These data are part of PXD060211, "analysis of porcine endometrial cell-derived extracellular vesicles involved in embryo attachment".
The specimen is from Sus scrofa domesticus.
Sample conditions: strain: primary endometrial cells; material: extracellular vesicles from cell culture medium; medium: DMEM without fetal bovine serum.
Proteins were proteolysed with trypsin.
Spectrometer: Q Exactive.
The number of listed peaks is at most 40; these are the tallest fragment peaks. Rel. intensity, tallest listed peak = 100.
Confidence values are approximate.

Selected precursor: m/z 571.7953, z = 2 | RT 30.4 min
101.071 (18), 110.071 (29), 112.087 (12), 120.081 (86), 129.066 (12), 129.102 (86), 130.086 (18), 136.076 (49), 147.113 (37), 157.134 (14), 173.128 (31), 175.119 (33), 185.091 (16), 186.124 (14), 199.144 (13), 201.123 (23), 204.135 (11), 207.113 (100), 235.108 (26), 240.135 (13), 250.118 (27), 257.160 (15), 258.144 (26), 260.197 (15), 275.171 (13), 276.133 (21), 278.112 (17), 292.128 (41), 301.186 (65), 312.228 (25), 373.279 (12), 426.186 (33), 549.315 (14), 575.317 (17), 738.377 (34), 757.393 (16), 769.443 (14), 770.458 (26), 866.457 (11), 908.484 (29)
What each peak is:
a2	207.113
y1-H2O	129.102
Imm-F	120.081
Imm-Y	136.076
b3	292.128
y1	147.113
y6	738.377
y8	908.484
b2	235.108
y2-NH3	258.144
y1-NH3	130.086
Imm-Q	101.071
y5	575.317
y2-H2O	257.160
GK internal	186.124
y2	275.171
Rank 1: SFGLYGKDQK
Chance of being right: 0.99
PTMs: none; Theoretical neutral mass: 1141.5768 Da; Intensity explained: 55%; Cleavages seen: 6 of 9; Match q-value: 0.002; Precursor neutral mass: 1141.576 Da; Residues the ladder does not order: S1-F2, G6-D8